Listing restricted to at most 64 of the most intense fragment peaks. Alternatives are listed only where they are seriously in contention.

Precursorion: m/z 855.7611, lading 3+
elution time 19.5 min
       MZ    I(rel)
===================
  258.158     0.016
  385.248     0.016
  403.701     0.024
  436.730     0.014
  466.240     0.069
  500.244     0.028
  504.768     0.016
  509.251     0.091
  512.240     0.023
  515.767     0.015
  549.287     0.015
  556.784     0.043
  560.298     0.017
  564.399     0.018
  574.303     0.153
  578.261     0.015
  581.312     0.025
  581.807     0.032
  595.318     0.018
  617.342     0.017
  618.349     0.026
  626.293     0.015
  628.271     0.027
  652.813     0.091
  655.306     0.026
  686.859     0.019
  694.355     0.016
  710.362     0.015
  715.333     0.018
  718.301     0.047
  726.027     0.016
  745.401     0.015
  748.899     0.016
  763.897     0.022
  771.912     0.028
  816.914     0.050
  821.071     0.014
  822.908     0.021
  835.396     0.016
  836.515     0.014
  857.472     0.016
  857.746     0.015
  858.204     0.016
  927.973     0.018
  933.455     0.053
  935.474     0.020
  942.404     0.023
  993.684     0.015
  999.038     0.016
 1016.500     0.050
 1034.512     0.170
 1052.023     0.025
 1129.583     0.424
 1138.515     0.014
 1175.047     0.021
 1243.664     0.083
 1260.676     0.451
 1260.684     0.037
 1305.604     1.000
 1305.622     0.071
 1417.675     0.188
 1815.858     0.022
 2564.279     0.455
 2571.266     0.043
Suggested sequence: QKVEDYAVTILPAGGN[+0.9840]DVDLYQR
Conf.: 80%
Precursor neutral mass: 2564.261 Da
Assigned peaks: 466.240 is y3, 509.251 is b9-17(2+), 512.240 is y8(2+), 574.303 is b10(2+), 694.355 is y5, 771.912 is b15(2+), 816.914 is y15(2+), 1016.500 is b9-18, 1034.512 is b9, 1129.583 is b10-18, 1243.664 is b11-17, 1260.684 is b11, 1305.604 is y12

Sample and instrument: Sampled organism(s): Akkermansia muciniphila ATCC BAA-835. The sample: strain: ATCC BAA-835; treatment: monoculture; medium: BHI base medium; material: cell pellet; time: 24 h. Digestion: trypsin. Run on timsTOF Pro.